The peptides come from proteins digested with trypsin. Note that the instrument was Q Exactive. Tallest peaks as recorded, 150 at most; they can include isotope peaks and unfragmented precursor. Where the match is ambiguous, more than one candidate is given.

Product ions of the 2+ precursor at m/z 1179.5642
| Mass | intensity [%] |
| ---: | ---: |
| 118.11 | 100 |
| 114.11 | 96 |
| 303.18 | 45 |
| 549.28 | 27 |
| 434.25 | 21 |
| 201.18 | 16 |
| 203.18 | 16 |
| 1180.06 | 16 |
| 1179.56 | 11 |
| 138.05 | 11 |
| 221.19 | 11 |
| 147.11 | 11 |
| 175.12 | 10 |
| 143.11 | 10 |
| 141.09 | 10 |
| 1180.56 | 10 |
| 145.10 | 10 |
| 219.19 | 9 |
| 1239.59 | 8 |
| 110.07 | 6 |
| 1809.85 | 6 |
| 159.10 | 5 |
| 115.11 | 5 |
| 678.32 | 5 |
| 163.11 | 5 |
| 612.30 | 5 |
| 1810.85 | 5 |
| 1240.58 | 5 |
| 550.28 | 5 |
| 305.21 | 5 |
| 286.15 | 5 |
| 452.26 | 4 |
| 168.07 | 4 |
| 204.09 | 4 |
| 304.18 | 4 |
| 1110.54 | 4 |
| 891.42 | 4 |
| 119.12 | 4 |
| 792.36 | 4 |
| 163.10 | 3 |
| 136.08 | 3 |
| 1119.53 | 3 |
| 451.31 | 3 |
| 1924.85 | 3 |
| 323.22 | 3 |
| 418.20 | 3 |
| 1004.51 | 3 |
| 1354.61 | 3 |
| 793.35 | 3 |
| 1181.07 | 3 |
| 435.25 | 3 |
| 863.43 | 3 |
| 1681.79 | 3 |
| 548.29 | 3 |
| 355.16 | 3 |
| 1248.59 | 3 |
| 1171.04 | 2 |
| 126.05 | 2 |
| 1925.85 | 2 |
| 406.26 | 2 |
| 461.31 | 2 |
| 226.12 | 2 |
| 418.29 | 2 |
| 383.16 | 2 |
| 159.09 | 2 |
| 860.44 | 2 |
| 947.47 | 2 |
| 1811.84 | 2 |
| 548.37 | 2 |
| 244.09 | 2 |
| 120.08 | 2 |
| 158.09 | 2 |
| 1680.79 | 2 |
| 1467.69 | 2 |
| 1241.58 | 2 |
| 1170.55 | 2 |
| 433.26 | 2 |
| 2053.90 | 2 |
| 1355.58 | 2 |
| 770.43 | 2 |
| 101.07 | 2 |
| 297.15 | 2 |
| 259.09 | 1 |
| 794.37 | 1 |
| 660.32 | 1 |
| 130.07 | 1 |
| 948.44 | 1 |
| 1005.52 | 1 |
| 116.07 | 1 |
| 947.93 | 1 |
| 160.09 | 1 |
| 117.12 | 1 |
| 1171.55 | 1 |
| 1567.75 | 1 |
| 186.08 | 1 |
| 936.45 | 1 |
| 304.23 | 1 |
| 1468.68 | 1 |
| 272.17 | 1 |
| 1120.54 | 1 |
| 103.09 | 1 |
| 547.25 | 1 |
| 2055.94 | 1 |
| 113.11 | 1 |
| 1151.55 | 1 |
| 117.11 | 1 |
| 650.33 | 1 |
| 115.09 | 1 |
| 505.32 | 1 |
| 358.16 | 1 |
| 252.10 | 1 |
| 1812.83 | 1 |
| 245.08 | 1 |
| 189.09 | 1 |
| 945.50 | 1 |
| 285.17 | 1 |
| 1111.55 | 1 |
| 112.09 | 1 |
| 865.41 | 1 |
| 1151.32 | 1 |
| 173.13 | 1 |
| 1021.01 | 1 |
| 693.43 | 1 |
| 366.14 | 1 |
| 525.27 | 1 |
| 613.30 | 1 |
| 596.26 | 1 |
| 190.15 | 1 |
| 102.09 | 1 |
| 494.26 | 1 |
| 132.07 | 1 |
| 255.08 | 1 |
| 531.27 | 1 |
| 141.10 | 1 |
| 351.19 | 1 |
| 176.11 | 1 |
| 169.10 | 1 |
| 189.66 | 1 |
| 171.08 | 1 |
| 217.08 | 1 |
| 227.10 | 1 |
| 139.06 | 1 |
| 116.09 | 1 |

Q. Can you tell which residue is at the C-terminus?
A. Arginine (R)

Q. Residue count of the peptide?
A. 17 residues.

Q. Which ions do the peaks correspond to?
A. {"175.12": "y1+", "303.18": "y2+", "418.20": "y3+", "547.25": "y4+", "660.32": "y5+", "860.44": "y7+", "947.47": "y8+", "1110.54": "y9+", "1239.59": "y10+", "1354.61": "y11+", "1467.69": "y12+", "1680.79": "y14+", "1809.85": "y15+", "1924.85": "y16+", "434.25": "b1+", "549.28": "b2+", "678.32": "b3+", "792.36": "b4+", "891.42": "b5+", "1004.51": "b6+", "1119.53": "b7+", "1248.59": "b8+", "2055.94": "b15+", "158.09": "y1-NH3+", "285.17": "y2-H2O+", "286.15": "y2-NH3+", "531.27": "b2-H2O+", "1681.79": "b12-NH3+", "406.26": "a1+", "650.33": "a3+", "863.43": "a5+", "1170.55": "p-H2O++", "1171.04": "p-NH3++", "1179.56": "p++", "217.08": "internal N(deam)E-CO", "244.09": "internal EN", "245.08": "internal N(deam)E", "101.07": "imm. Q", "112.09": "imm. R-NH3", "136.08": "imm. Y", "305.21": "whole tag", "113.11": "reporter", "114.11": "reporter", "115.11": "reporter", "117.11": "reporter", "117.12": "reporter", "118.11": "reporter", "119.12": "reporter", "304.18": "y2+ isotope", "435.25": "b1+ isotope", "550.28": "b2+ isotope", "793.35": "b4+ isotope", "1005.52": "b6+ isotope", "1111.55": "y9+ isotope", "1120.54": "b7+ isotope", "1180.06": "p++ isotope", "1180.56": "p++ 2nd isotope", "1181.07": "p++ 3rd isotope", "1810.85": "y15+ isotope", "1811.84": "y15+ 2nd isotope", "1925.85": "y16+ isotope"}

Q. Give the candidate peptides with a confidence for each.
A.
1) (itraq8)-EN(deam)ENVIN(deam)EYSSILEDQR [firm]

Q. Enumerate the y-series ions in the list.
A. y1, y2, y3, y4, y5, y7, y8, y9, y10, y11, y12, y14, y15 and y16.